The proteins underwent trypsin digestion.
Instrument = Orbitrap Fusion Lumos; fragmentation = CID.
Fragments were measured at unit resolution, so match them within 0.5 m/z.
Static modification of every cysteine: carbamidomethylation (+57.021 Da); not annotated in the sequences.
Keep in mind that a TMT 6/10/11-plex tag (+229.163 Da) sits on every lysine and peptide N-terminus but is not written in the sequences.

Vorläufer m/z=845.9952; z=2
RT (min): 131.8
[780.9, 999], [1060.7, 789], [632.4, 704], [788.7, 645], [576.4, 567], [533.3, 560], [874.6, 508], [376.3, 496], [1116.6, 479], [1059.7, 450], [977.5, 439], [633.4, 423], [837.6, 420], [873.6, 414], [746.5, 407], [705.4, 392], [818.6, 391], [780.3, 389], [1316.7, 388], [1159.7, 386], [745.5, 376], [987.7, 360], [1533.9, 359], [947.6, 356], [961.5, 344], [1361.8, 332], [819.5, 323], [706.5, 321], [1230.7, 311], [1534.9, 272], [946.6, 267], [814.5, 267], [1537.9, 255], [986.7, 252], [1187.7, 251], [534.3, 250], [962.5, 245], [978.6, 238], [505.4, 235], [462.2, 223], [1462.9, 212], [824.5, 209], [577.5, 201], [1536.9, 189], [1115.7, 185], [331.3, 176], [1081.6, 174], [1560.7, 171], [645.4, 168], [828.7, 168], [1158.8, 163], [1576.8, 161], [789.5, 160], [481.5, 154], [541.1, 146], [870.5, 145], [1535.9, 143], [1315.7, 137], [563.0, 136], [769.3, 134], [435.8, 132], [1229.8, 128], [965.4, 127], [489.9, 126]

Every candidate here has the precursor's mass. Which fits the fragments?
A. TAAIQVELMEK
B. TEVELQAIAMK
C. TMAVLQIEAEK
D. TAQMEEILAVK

C fits best. Ion matches (b and y): 6 for A, 3 for B, 18 for C and 4 for D.

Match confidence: confident, 99%
Matched peaks: 376.3 = y1, 576.4 = y3, 705.4 = y4, 818.6 = y5, 946.6 = y6, 1059.7 = y7, 1158.8 = y8, 1229.8 = y9, 331.3 = b1, 462.2 = b2, 533.3 = b3, 632.4 = b4, 745.5 = b5, 873.6 = b6, 986.7 = b7, 1115.7 = b8, 1315.7 = b10, 505.4 = y2 or a3, 534.3 = b3 M+1, 577.5 = y3 M+1